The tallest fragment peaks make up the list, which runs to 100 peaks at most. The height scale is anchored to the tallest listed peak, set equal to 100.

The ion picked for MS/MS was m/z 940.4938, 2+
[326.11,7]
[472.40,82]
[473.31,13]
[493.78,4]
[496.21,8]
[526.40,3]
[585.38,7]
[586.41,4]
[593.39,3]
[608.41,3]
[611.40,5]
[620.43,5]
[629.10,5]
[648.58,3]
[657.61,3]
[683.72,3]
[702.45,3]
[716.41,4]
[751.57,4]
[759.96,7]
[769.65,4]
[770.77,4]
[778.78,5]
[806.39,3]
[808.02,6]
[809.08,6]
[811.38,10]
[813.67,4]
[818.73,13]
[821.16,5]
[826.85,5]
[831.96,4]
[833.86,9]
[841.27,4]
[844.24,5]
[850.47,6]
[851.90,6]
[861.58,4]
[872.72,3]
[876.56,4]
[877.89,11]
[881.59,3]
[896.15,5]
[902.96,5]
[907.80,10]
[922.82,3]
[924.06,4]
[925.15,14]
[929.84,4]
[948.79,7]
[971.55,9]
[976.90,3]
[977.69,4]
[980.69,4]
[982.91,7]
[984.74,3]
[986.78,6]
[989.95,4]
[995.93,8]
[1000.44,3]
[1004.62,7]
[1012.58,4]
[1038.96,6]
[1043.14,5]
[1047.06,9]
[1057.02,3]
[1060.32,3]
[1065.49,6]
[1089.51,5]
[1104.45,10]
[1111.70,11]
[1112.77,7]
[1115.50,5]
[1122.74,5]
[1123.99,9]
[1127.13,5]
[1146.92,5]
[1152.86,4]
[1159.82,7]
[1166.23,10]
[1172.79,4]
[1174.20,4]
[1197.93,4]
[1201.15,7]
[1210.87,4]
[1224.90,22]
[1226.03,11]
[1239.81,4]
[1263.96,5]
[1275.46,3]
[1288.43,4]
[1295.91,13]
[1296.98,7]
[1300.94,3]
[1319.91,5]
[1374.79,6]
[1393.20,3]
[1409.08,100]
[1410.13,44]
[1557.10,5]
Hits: unassigned
Neutral mass: 1878.973 Da

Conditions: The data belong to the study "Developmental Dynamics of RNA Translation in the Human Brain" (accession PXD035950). The sample originates from Homo sapiens. Recorded for this sample: material: neurons. Enzyme: trypsin. Setup: LTQ Orbitrap Velos, CID. MS2 resolution: low (0.5 m/z tolerance).